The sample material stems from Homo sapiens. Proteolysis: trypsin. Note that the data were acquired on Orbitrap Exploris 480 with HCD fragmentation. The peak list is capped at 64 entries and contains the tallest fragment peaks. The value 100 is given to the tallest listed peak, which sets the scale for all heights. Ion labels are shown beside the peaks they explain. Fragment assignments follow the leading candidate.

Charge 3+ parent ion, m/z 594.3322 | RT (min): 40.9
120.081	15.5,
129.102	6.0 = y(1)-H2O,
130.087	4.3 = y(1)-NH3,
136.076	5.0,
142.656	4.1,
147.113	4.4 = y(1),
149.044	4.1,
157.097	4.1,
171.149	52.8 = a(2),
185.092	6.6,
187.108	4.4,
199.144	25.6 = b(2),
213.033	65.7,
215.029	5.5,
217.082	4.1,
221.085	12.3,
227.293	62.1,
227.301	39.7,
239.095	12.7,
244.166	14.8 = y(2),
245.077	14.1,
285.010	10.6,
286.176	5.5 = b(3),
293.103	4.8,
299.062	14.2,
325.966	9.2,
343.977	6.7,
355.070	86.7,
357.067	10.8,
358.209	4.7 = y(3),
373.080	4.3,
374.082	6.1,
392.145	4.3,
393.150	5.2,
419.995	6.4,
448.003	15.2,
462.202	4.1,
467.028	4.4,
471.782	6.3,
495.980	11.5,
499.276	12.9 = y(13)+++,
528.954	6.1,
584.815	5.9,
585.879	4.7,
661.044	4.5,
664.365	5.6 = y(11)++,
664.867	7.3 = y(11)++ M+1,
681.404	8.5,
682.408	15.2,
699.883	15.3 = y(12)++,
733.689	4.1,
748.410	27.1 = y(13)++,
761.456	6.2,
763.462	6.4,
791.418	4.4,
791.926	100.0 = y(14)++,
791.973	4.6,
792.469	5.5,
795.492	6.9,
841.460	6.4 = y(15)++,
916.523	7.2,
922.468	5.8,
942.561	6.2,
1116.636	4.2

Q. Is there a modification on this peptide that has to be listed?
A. No reportable modification.

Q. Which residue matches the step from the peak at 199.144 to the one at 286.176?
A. Delta = 87.032; match: serine (S) (residue mass 87.032).

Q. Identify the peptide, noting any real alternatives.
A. VVSPALLDRETLENPK, probability 0.99